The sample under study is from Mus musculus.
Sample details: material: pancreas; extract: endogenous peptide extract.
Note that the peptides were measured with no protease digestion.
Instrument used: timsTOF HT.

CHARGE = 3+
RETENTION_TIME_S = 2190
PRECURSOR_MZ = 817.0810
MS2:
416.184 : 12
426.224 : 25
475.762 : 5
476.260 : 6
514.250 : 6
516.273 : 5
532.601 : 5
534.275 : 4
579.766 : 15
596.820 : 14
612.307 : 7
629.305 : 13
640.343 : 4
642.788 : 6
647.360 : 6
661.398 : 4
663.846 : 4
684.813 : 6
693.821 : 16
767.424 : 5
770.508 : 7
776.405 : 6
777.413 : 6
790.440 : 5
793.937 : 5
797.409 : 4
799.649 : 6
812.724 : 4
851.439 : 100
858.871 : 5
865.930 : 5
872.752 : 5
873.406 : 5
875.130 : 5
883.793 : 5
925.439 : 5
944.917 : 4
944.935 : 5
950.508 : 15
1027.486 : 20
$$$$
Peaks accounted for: 851.439 y8 | 426.224 y8^2 | 1027.486 b8 | 693.821 b11^2 | 950.508 y9 | 579.766 b9^2 | 596.820 y11^2 | 629.305 b10^2 | 416.184 b3 | 514.250 b8^2 | 776.405 y14^2 | 476.260 y9^2+i | 647.360 int(PNGKHL) | 684.813 b11-H2O^2 | 475.762 y9^2 | 925.439 b16-NH3^2 | 640.343 y6 | 797.409 b6
Interpretation: [+42.0106]-MEIPRQTEMVELVPNGKHLEG 99%
Chemical formula: C105H173N29O34S2; Calculated mass: 2448.2141 Da; Mass error: +2.9 ppm; Intensity explained: 71%; Bond coverage: 10 of 20; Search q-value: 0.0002